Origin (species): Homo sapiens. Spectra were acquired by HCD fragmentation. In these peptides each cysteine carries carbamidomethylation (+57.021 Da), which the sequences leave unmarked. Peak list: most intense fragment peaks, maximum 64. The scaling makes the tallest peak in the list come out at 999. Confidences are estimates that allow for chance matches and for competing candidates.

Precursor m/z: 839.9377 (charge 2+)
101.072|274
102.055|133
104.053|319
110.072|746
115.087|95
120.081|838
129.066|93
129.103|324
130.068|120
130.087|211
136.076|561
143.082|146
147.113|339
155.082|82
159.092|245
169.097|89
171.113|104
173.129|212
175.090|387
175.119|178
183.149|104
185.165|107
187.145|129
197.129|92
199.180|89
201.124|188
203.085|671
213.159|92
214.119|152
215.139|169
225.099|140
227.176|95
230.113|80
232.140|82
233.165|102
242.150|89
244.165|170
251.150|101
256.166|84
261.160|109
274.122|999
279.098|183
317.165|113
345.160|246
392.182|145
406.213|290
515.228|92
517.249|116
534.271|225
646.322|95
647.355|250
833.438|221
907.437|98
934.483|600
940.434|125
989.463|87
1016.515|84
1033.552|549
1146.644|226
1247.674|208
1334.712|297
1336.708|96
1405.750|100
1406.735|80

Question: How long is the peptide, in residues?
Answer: Its length is 15 residues.

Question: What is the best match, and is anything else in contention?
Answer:
  MAAASTLVTWLQCVK (99%)

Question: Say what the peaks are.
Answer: 274.122 b3; 203.085 b2; 934.483 y7; 1033.552 y8; 175.090 a2; 147.113 y1; 129.103 y1-H2O; 104.053 Imm-M; 1334.712 y11; 406.213 y3; 101.072 Imm-Q; 647.355 y5; 345.160 b4; 159.092 Imm-W; 1146.644 y9; 534.271 y4; 833.438 y6; 173.129 VT-CO internal; 130.087 y1-NH3; 1247.674 y10; 201.124 VT internal; 215.139 TL internal; 214.119 AAA internal; 143.082 AA internal; 187.145 TL-CO internal; 517.249 y4-NH3; 317.165 a4; 185.165 LV-CO internal; 1405.750 y12; 646.322 b7; 115.087 AA-CO internal; 197.129 TL-H2O internal; 515.228 b6-H2O; 213.159 LV internal; 242.150 LQ internal; 230.113 AAS internal

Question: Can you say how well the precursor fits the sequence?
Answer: That is an error of +1.6 ppm, since the calculated m/z is 839.9364.

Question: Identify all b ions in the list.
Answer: b2, b3, b4 and b7.